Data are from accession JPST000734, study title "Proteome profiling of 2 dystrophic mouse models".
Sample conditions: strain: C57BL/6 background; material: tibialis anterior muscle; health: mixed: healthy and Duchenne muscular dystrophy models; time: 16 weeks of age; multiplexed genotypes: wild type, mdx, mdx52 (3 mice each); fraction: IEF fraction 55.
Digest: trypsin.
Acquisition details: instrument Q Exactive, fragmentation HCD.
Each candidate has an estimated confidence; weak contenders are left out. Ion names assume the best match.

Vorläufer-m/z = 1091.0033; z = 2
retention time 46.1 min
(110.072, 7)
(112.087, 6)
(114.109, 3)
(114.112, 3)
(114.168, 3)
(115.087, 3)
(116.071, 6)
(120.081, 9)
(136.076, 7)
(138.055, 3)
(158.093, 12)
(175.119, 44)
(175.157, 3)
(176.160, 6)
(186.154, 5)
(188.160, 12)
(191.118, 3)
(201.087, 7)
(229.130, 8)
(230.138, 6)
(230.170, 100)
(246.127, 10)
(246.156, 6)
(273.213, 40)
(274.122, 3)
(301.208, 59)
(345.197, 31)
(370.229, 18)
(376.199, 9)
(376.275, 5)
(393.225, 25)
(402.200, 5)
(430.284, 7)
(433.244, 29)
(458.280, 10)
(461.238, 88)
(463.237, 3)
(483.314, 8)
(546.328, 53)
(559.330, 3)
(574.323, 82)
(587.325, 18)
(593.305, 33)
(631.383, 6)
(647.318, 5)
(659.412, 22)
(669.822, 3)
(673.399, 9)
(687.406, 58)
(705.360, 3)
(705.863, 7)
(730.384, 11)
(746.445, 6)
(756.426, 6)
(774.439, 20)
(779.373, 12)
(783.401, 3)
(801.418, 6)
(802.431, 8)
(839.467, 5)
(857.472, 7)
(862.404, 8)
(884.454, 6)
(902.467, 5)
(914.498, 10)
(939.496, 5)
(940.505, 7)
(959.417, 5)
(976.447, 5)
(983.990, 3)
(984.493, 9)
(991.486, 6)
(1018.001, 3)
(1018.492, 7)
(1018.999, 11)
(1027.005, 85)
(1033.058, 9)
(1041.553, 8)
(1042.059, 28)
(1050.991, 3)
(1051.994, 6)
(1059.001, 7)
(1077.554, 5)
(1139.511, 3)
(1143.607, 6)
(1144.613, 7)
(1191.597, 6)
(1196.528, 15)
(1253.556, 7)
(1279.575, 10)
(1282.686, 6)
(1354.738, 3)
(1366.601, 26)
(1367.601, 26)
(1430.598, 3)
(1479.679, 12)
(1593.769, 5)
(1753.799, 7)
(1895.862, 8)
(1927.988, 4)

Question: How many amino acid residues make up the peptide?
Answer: Length: 17 residues.

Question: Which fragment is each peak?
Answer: {"imm(R-NH3)": 112.087, "imm(F)": 120.081, "imm(Y)": 136.076, "y1-NH3": 158.093, "y1": 175.119, "int(EA)": 201.087, "y2-NH3": 229.130, "intact tag": 230.170, "int(C(cam)L-CO)": 246.127, "y2": 246.156, "a1": 273.213, "int(C(cam)L)": 274.122, "b1": 301.208, "y3-NH3": 376.199, "y3": 393.225, "a2": 433.244, "b2": 461.238, "a3": 546.328, "b3": 574.323, "y5": 593.305, "a4": 659.412, "b4": 687.406, "a5": 746.445, "b5-H2O": 756.426, "b5": 774.439, "y7": 779.373, "b6-CH4SO": 857.472, "y8-CH4SO": 862.404, "b7-CH4SO": 914.498, "y9-CH4SO": 976.447, "precursor-CH4SO(2+)": 1059.001, "b8-CH4SO": 1077.554, "y10-CH4SO": 1139.511, "b9-CH4SO": 1191.597, "y11-CH4SO": 1196.528, "y13-CH4SO": 1430.598}

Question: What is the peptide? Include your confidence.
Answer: (tmt)-AC(cam)LISM(ox)GYNM(ox)GEAEFAR
Certainty: 99%
Other contenders: nothing close

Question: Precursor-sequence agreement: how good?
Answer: +0.8 ppm, based on a calculated m/z of 1091.0024.

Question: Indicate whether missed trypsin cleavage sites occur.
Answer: Missed cleavages: none.

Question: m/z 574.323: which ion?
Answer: The ion at m/z 574.323 is b3, corresponding to the first 3 residues (ACL), charge 1+.

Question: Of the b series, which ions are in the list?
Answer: b1, b2, b3, b4 and b5.